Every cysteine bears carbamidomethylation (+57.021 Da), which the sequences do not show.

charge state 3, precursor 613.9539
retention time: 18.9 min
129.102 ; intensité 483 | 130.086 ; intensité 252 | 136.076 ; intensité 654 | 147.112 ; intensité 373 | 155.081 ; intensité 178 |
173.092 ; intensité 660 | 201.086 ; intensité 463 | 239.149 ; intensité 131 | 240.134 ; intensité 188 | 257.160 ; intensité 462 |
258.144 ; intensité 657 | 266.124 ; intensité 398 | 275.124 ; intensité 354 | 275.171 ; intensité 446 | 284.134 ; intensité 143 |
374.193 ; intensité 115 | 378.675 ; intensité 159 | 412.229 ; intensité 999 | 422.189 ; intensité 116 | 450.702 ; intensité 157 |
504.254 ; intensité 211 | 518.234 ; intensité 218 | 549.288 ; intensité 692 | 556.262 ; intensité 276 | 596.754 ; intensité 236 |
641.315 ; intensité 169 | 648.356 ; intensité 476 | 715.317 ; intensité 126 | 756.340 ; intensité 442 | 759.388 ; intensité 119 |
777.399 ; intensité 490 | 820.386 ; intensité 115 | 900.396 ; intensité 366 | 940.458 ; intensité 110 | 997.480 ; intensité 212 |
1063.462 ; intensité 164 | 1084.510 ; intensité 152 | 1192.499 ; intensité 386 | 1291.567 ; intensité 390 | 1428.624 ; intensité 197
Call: AEFRHDSGYEVHHQK (confident, 99%)
Modifications: none; Precursor error: -2.7 ppm; Cleavages seen: 12 of 14; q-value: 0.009; Termini: one end was not made by the enzyme; Order not fixed by the main ion series: A1-E2, F3-R4
What each peak is:
129.102 ; intensité 483 y1-18 | 130.086 ; intensité 252 y1-17 | 136.076 ; intensité 654 Imm-Y | 147.112 ; intensité 373 y1 | 155.081 ; intensité 178 n/a |
173.092 ; intensité 660 a2 | 201.086 ; intensité 463 b2 | 239.149 ; intensité 131 n/a | 240.134 ; intensité 188 n/a | 257.160 ; intensité 462 y2-18 |
258.144 ; intensité 657 y2-17 | 266.124 ; intensité 398 int(HQ) | 275.124 ; intensité 354 int(HH) | 275.171 ; intensité 446 y2 | 284.134 ; intensité 143 n/a |
374.193 ; intensité 115 int(VHH) | 378.675 ; intensité 159 b6^2+ | 412.229 ; intensité 999 y3 | 422.189 ; intensité 116 b7^2+ | 450.702 ; intensité 157 b8^2+ |
504.254 ; intensité 211 b4 | 518.234 ; intensité 218 n/a | 549.288 ; intensité 692 y4 | 556.262 ; intensité 276 int(FRHD) | 596.754 ; intensité 236 b10^2+ |
641.315 ; intensité 169 b5 | 648.356 ; intensité 476 y5 | 715.317 ; intensité 126 n/a | 756.340 ; intensité 442 b6 | 759.388 ; intensité 119 y6-18 |
777.399 ; intensité 490 y6 | 820.386 ; intensité 115 y13^2+ | 900.396 ; intensité 366 b8 | 940.458 ; intensité 110 y7 | 997.480 ; intensité 212 y8 |
1063.462 ; intensité 164 b9 | 1084.510 ; intensité 152 y9 | 1192.499 ; intensité 386 b10 | 1291.567 ; intensité 390 b11 | 1428.624 ; intensité 197 b12

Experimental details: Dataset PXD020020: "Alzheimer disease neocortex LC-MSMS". Species sampled: Homo sapiens. Conditions of this sample: material: neocortex tissue. The digestion used trypsin. Instrument used: Q Exactive. Fragmentation used: HCD.